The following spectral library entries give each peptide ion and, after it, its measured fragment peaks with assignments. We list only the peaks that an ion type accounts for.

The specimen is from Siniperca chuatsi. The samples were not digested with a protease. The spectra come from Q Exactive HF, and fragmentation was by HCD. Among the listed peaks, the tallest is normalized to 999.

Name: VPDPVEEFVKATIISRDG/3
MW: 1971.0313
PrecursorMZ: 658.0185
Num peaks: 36
102.055 120 immonium E
120.081 366 immonium F
169.133 397 a2
173.128 233 int(IS-28)
185.092 288 int(PD-28)
187.144 589 int(TI-28)
197.129 247 b2
201.124 192 int(IS)
213.087 797 int(PD)
215.140 191 int(TI)
229.118 75 int(VE)
312.157 166 b3
326.172 147 int(PVE)
434.202 167 y4
455.215 88 int(PVEE)
480.781 102 y9^2+
547.283 258 y5
554.302 244 y15^3+
602.279 101 int(PVEEF)
624.998 191 y17^3+
642.354 54 y6-18
660.367 123 y6
668.364 146 y12^2+
701.350 78 int(PVEEFV)
723.879 63 y13-18^2+
732.886 159 y13^2+
761.420 284 y7
782.416 136 y14^2+
821.935 104 y15-18^2+
830.948 999 y15^2+
888.459 324 y16^2+
913.423 106 b8
936.994 157 y17^2+
960.551 284 y9
1059.613 68 y10
1206.674 77 y11
Certainty: 0.99